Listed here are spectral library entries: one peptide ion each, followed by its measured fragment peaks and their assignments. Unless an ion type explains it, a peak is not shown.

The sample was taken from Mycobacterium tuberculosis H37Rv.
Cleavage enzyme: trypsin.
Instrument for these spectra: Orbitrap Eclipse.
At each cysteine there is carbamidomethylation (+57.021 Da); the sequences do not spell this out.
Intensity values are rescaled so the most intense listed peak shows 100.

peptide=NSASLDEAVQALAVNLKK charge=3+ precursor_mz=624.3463
129.102 32 y(1)-H2O
147.113 19 y(1)
157.133 23 AL-CO internal
173.128 20 SL-CO internal
174.088 55 a(2)
184.073 19 b(2)-H2O
185.055 14 b(2)-NH3
185.128 13 AL internal
201.124 17 SL internal
202.083 49 b(2)
245.078 23 DE internal
255.108 18 b(3)-H2O
256.093 13 b(3)-NH3
273.121 33 b(3)
275.209 14 y(2)
284.196 18 LAV internal
316.115 43 DEA internal
502.336 31 y(4)
601.403 36 y(5)
642.395 19 y(12)++
672.443 68 y(6)
699.901 45 y(13)++
770.334 20 b(8)-H2O
771.322 17 b(8)-NH3
785.523 54 y(7)
799.962 54 y(15)++
835.476 30 y(16)++
856.562 92 y(8)
967.596 42 y(9)-NH3
984.621 100 y(9)
1083.694 45 y(10)
1154.722 26 y(11)
Chance of being right: 99%

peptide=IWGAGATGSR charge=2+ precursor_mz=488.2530
157.108 7 y(1)-H2O
158.093 6 y(1)-NH3
159.091 15 immonium W
175.119 17 y(1)
272.175 19 a(2)
300.170 8 b(2)
423.199 13 y(9)-NH3++
548.279 17 y(6)
619.319 12 y(7)
676.337 100 y(8)
862.414 22 y(9)
Chance of being right: 99%

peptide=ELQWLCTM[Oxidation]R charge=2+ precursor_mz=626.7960
159.091 17 immonium W
175.119 25 y(1)
215.139 56 a(2)
225.123 21 b(2)-H2O
243.135 11 b(2)
353.182 43 b(3)-H2O
359.204 13 y(3)-CH4SO
371.193 18 b(3)
423.202 17 y(3)
496.727 30 y(7)-H2O++
519.237 64 y(4)-CH4SO
539.261 10 b(4)-H2O
583.235 62 y(4)
632.321 71 y(5)-CH4SO
696.319 59 y(5)
818.400 100 y(6)-CH4SO
882.398 63 y(6)
946.457 30 y(7)-CH4SO
1010.463 16 y(7)
Chance of being right: 99%

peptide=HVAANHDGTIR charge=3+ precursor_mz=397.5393
110.071 100 immonium H
175.119 31 y(1)
209.140 36 a(2)
237.135 24 b(2)
307.144 7 b(6)-NH3++
308.173 8 b(3)
349.686 11 y(6)++
446.274 41 y(4)
469.233 9 y(9)-NH3++
477.744 8 y(9)++
493.253 14 b(5)
561.301 32 y(5)
Chance of being right: 99%